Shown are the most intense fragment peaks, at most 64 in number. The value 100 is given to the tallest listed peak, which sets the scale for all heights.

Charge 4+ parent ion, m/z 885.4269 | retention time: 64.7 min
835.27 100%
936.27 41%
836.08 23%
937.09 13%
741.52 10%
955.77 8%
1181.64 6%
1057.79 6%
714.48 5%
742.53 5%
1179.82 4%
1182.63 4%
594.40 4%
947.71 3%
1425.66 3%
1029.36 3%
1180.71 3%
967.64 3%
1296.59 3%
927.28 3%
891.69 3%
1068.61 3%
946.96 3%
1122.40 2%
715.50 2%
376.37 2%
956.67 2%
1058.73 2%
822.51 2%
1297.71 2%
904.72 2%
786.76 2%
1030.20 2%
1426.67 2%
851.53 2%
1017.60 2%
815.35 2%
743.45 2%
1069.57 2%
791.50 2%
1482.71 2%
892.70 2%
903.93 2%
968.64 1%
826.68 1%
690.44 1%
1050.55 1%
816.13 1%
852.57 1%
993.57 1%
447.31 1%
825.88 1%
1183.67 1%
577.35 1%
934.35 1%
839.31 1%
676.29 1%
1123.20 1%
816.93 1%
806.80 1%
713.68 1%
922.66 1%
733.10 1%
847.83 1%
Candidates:
- (+304.21)-AAM(+15.99)FPETLDEGM(+15.99)QIPSTQFDAAHPTNVQR | 99%
PTMs: an iTRAQ 8-plex tag on the N-terminus, oxidation on M3 and oxidation on M12
Monoisotopic mass: 3537.6811 Da
Intensity explained: 70%
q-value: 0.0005
Protein match: Catenin beta-1 (Ctnnb1, Q9WU82)
Protein positions: 96-124
Neutral mass: 3537.678 Da
Order not fixed by the main ion series: A2-M3, P5-E6, P15-H23, P24-R29
Interpreted peaks:
714.48	y6
835.27	y15 2+
891.69	y16 2+
955.77	y17 2+
1029.36	y18 2+
1057.79	y19 2+
1122.40	y20 2+
1179.82	y21 2+
376.37	b1
594.40	b3
741.52	b4
967.64	b6
1068.61	b7
1181.64	b8
1296.59	b9
1425.66	b10
936.27	b14 2+
715.50	y6 M+1
742.53	b4 M+1
968.64	b6 M+1
1069.57	b7 M+1
1182.63	b8 M+1
1297.71	b9 M+1
1426.67	b10 M+1

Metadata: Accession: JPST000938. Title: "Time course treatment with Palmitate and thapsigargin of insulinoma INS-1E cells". The sample was taken from Rattus rattus. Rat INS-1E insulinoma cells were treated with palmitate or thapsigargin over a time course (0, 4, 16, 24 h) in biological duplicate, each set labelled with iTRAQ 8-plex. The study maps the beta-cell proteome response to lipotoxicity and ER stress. Sample details: material: INS-1E insulinoma cells; strain: INS-1E. Enzyme: trypsin. Tandem mass spectra were obtained on LTQ Orbitrap Velos by means of CID fragmentation. Fragment masses are of low resolution, good to about 0.5 m/z.